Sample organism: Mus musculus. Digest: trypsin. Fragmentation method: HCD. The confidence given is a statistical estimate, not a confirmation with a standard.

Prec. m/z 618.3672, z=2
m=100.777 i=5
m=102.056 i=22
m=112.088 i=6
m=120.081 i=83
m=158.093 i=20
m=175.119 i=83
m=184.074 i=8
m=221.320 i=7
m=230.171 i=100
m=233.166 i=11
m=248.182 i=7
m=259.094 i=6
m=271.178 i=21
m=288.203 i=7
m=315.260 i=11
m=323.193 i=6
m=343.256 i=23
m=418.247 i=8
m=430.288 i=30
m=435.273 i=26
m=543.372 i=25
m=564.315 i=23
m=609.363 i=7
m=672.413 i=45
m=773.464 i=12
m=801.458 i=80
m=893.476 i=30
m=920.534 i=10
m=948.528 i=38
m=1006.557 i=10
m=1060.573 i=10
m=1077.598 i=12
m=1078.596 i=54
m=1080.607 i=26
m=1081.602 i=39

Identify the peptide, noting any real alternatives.
1) (+229.16)-LSLEEFIR [secure]

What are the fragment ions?
immonium E (102.056), immonium R-NH3 (112.088), immonium F (120.081), y1-NH3 (158.093), y1 (175.119), cleaved tag (230.171), internal EE (259.094), y2-NH3 (271.178), y2 (288.203), a1 (315.260), b1 (343.256), y3-NH3 (418.247), b2 (430.288), y3 (435.273), b3 (543.372), y4 (564.315), p-H2O^2+ (609.363), b4 (672.413), a5 (773.464), b5 (801.458), y7 (893.476), a6 (920.534), b6 (948.528)

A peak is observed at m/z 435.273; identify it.
That peak, m/z 435.273, is y3: the last 3 residues (FIR), charge 1+.

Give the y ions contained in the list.
y1, y2, y3, y4 and y7.

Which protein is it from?
Neuron-specific calcium-binding protein hippocalcin (Hpca, P84075), residues 164 to 171 (other genes whose proteins hold it: 1).

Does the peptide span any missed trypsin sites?
No, none.